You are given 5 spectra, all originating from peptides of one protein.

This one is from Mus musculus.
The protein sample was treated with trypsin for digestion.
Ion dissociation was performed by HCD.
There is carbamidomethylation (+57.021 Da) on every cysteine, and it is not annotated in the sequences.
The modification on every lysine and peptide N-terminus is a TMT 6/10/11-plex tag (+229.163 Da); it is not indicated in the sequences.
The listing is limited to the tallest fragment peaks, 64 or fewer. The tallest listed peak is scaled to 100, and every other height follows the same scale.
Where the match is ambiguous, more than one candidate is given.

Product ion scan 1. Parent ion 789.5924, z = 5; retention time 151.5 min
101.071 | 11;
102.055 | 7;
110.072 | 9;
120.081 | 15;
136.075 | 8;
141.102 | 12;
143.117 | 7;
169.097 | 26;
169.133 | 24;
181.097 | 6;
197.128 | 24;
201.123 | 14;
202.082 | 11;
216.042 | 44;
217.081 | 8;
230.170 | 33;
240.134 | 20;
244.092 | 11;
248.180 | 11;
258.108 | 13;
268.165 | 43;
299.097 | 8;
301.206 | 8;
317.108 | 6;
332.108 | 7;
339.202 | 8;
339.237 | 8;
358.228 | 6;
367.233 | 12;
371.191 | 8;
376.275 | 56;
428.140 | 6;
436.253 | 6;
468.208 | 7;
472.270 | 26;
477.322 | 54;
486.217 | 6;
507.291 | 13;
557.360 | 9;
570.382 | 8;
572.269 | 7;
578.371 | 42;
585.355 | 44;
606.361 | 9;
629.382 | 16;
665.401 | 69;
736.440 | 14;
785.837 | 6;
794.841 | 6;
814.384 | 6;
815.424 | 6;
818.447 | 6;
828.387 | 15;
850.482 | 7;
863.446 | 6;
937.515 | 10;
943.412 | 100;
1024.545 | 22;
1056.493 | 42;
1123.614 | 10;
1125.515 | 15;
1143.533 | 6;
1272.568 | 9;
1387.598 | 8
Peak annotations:
  101.071 Q immonium
  102.055 E immonium
  136.075 Y immonium
  141.102 int PA-CO
  169.097 int PA
  169.133 int PV-CO
  197.128 int PV
  201.123 int IS
  202.082 int NS
  216.042 Y(ph) immonium
  217.081 int SE
  230.170 intact tag
  240.134 int PAA
  244.092 int DQ
  258.108 int QE
  268.165 int APV
  299.097 int DNS-H2O
  301.206 b1
  317.108 int DNS
  332.108 int SED
  339.202 int AAPV
  358.228 b2
  367.233 int PVAV
  371.191 int LQE
  376.275 y1
  436.253 int PAAPV
  472.270 b3
  477.322 y2
  486.217 int QELD
  507.291 int PAAPVA
  557.360 a4
  578.371 y3
  585.355 b4
  665.401 y4
  736.440 y5
  828.387 b5
  850.482 y6
  937.515 y7
  943.412 b6
  1024.545 y8
  1056.493 b7
  1123.614 y9
  1125.515 b8-H2O
  1143.533 b8
  1272.568 b9
  1387.598 b10
Top hit: AGNLY(+79.97)DISEDNSLQELDQPAAPVAVSSNASTTK
Chance of being right: 0.99

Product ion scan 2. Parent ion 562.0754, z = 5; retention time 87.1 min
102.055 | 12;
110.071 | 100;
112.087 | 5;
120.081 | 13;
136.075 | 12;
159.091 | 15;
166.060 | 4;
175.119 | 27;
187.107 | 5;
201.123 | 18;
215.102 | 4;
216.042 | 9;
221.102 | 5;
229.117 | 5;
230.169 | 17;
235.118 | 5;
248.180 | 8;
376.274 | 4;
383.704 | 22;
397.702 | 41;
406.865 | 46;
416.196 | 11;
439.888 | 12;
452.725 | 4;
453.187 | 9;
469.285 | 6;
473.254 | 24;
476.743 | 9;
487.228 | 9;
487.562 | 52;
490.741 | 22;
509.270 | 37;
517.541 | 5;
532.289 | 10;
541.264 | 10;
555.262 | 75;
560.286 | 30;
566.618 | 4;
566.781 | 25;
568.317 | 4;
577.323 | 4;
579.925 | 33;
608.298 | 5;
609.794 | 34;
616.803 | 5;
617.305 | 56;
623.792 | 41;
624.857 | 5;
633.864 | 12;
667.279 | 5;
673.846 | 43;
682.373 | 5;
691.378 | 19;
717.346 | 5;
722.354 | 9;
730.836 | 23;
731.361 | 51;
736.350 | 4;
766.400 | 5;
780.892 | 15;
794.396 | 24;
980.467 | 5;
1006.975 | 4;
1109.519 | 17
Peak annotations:
  102.055 E immonium
  110.071 H immonium
  112.087 R-NH3 immonium
  136.075 Y immonium
  159.091 W immonium
  175.119 y1
  187.107 int VD-CO
  201.123 int DL-CO
  215.102 int VD
  216.042 Y(ph) immonium
  229.117 int DL
  230.169 intact tag
  235.118 int PH
  397.702 b5(2+)
  416.196 b8(3+)
  452.725 y4(2+)
  453.187 int HWE
  473.254 b2
  487.562 b10(3+)
  490.741 b6(2+)
  509.270 y5(2+)
  532.289 a3
  555.262 b7(2+)
  560.286 b3
  566.618 y11(3+)
  566.781 y6(2+)
  608.298 y7-H2O(2+)
  617.305 y7(2+)
  623.792 b8(2+)
  673.846 y8(2+)
  717.346 y14(3+)
  722.354 y9-H2O(2+)
  730.836 b10(2+)
  731.361 y9(2+)
  766.400 a5
  780.892 y10(2+)
  794.396 b5
  980.467 b6
  1006.975 y13(2+)
  1109.519 b7
Top hit: ENSPHWEHVDLTDIY(+79.97)KER
Chance of being right: 0.98

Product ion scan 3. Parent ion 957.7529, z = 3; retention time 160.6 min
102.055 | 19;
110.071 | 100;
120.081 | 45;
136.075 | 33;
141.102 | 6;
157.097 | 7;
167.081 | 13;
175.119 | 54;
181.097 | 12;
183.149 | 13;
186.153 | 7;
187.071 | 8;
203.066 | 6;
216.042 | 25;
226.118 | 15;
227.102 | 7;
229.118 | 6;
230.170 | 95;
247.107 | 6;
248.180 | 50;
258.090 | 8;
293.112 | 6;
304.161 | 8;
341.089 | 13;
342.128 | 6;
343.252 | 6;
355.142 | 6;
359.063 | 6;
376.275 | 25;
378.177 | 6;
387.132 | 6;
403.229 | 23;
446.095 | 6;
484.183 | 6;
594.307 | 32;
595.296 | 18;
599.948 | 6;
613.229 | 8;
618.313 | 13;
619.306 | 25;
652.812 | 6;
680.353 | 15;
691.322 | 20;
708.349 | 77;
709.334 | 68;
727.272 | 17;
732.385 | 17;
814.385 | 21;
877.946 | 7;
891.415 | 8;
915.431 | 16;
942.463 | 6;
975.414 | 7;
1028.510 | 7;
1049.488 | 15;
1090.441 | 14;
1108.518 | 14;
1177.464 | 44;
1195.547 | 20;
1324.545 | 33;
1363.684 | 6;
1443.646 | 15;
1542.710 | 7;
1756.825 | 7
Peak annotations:
  102.055 E immonium
  120.081 F immonium
  136.075 Y immonium
  175.119 y1
  216.042 Y(ph) immonium
  230.170 intact tag
  304.161 y2
  355.142 int PPC
  387.132 int PCE
  403.229 y3
  446.095 int SDY(+79.97)
  484.183 int PPCE
  594.307 b3
  613.229 int PPCEE
  619.306 y5
  680.353 a4
  691.322 b4-NH3
  708.349 b4
  727.272 int PPCEEN
  732.385 y6
  975.414 y7
  1090.441 y8
  1177.464 y9
  1324.545 y10
Top hit: SYNNPPCEENLFSDY(+79.97)ISEVER
Chance of being right: 0.99

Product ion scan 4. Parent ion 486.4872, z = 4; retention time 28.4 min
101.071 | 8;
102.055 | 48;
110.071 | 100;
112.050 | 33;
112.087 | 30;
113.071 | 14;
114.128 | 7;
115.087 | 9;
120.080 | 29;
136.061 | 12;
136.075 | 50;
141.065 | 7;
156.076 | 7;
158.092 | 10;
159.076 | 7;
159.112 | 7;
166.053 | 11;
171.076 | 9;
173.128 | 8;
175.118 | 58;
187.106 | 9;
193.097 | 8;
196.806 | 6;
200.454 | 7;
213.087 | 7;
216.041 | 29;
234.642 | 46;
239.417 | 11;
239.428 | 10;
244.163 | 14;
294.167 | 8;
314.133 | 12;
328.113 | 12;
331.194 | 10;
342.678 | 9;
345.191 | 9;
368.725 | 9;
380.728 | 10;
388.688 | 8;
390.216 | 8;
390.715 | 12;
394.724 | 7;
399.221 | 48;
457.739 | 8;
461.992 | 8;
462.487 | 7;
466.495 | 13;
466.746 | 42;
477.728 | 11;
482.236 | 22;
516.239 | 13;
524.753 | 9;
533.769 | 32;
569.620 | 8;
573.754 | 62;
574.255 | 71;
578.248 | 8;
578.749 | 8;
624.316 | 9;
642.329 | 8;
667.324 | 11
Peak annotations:
  102.055 E immonium
  110.071 H immonium
  112.087 R-NH3 immonium
  136.075 Y immonium
  158.092 y1-NH3
  159.112 int SV-CO
  175.118 y1
  187.106 int SV
  216.041 Y(ph) immonium
  234.642 y3(2+)
  294.167 int HR
  342.678 y5(2+)
  345.191 b4(2+)
  390.216 y6-H2O(2+)
  394.724 b5(2+)
  399.221 y6(2+)
  461.992 prec-H3PO4(4+)
  516.239 b6(2+)
  573.754 b7(2+)
  574.255 b7(2+) isotope
  578.248 y8(2+)
  578.749 y8(2+) isotope
  667.324 y5-NH3
Top hit: RESSVY(+79.97)DISEHRR
Chance of being right: 0.99

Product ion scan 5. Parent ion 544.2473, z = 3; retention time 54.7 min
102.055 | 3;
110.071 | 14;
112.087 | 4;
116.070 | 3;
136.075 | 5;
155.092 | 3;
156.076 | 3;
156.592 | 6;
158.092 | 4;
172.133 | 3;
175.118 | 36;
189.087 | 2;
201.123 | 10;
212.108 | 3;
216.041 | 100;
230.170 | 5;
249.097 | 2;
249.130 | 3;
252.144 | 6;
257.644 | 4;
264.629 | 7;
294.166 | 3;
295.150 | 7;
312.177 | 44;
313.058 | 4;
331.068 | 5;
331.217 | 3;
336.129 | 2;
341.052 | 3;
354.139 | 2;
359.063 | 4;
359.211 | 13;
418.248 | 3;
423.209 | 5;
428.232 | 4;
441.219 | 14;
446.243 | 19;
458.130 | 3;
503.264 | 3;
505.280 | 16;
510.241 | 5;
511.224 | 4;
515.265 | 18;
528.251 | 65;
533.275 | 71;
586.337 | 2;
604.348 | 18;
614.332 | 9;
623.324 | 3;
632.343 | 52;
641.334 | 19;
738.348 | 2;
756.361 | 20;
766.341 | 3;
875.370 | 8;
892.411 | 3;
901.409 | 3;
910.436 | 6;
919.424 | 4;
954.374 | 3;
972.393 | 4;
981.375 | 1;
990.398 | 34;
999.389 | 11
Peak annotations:
  102.055 E immonium
  110.071 H immonium
  112.087 R-NH3 immonium
  136.075 Y immonium
  156.592 y2(2+)
  158.092 y1-NH3
  175.118 y1
  201.123 int IS
  212.108 y3-H2O(2+)
  216.041 Y(ph) immonium
  230.170 intact tag
  264.629 y4(2+)
  294.166 y2-H2O
  295.150 y2-NH3
  312.177 y2
  331.068 int Y(+79.97)D-CO
  331.217 a1
  336.129 int SEH-H2O
  354.139 int SEH
  359.063 int Y(+79.97)D
  359.211 b1
  418.248 a2
  423.209 y3-H2O
  428.232 b2-H2O
  441.219 y3
  446.243 b2
  458.130 int VY(+79.97)D
  505.280 a3
  510.241 y4-H2O
  511.224 y4-NH3
  515.265 b3-H2O
  528.251 y4
  533.275 b3
  604.348 a4
  614.332 b4-H2O
  623.324 y5-H2O
  632.343 b4
  641.334 y5
  738.348 y6-H2O
  756.361 y6
  875.370 b5
  972.393 b6-H2O
  981.375 y7-H2O
  990.398 b6
  999.389 y7
Top hit: ESSVY(+79.97)DISEHR
Chance of being right: 0.99

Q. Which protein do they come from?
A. Glutamate receptor ionotropic, NMDA 2B (Grin2b, Q01097).

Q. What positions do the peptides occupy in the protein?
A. RESSVYDISEHRR (927-939), ESSVYDISEHR (928-938), SYNNPPCEENLFSDYISEVER (948-968), ENSPHWEHVDLTDIYKER (1141-1158), AGNLYDISEDNSLQELDQPAAPVAVSSNASTTK (1248-1280).

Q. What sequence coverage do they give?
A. 6%, that is 85 of 1482 residues.